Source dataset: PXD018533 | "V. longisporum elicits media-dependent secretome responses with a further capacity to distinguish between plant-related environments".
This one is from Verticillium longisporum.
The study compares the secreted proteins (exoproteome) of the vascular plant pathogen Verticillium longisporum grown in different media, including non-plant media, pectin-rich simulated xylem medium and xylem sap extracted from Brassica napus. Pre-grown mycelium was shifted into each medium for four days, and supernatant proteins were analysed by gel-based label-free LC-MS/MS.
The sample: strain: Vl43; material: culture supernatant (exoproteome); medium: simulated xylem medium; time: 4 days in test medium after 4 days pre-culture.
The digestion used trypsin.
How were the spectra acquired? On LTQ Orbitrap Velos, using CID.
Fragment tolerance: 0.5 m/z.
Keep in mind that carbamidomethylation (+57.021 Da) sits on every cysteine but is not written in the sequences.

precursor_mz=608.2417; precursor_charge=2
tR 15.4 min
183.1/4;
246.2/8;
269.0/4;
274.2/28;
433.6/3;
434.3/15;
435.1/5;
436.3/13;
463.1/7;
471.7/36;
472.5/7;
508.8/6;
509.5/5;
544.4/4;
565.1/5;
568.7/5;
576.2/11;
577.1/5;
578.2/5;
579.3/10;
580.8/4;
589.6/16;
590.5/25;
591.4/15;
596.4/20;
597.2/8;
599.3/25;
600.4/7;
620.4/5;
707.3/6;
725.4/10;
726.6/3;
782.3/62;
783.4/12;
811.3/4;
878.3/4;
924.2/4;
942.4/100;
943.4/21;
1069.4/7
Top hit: SWCGESSM[+15.9949]QK - firm
Chemical formula: C48H74N14O19S2
Precursor mass error: -0.6 ppm
Share of listed intensity explained: 68%
Bond coverage: 6 of 9
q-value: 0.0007
Termini: one end was not made by the enzyme
Order not shown by the fragments: S1-W2, S7-Q9
Labelled peaks: 246.2 = a2+ | 274.2 = b2+ | 434.3 = b3+ | 435.1 = b3+ 13C | 471.7 = y8++ | 509.5 = y4+ | 579.3 = y5-NH3+ | 596.4 = y5+ | 599.3 = p-H2O++ | 620.4 = b5+ | 725.4 = y6+ | 782.3 = y7+ | 783.4 = y7+ 13C | 942.4 = y8+ | 943.4 = y8+ 13C | 1069.4 = b9+